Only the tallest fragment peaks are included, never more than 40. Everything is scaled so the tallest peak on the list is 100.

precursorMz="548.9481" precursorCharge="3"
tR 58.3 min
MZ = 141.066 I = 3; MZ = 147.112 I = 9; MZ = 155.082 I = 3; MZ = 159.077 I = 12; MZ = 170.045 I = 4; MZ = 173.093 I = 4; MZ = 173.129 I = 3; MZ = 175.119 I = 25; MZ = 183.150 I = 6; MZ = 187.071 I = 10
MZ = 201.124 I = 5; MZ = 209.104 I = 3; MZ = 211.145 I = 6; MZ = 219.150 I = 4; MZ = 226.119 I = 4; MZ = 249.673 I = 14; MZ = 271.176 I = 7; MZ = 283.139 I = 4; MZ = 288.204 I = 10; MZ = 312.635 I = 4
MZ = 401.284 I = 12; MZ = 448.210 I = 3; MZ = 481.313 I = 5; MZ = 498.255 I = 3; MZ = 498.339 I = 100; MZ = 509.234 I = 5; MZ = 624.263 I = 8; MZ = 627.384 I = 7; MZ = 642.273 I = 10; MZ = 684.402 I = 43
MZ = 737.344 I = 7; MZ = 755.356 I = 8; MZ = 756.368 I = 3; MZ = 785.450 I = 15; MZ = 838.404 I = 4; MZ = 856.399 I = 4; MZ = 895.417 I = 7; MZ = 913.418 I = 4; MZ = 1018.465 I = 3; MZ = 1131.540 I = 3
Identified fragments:
175.12	y1
288.20	y2
401.28	y3
498.34	y4
249.67	y4 2+
627.38	y5
684.40	y6
785.45	y7
187.07	b1
271.18	y2-NH3
481.31	y4-NH3
159.08	a1
183.15	int PL-CO
211.15	int PL
Putative IDs:
- [+57.0215]-EAMKDDITGEPLIR - 80%
- EAMK[+57.0215]DDITGEPLIR - 5%
Positional isomers that this scan does not fully resolve.
Source protein: Adenylate kinase 2, mitochondrial (Ak2, P29410)
Position in protein: 161-174
Neutral mass: 1643.822 Da

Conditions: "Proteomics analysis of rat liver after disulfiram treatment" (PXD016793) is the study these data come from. Sample species: Rattus norvegicus. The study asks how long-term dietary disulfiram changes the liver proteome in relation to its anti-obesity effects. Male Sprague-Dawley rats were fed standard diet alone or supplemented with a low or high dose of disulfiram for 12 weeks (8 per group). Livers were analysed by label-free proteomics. Sample details: strain: Sprague-Dawley; material: liver; treatment: none (standard diet alone); dose: 0 mg/kg body weight; medium: standard diet; time: 12 weeks. Proteolysis: trypsin. Precursors were fragmented using HCD; instrument: Q Exactive.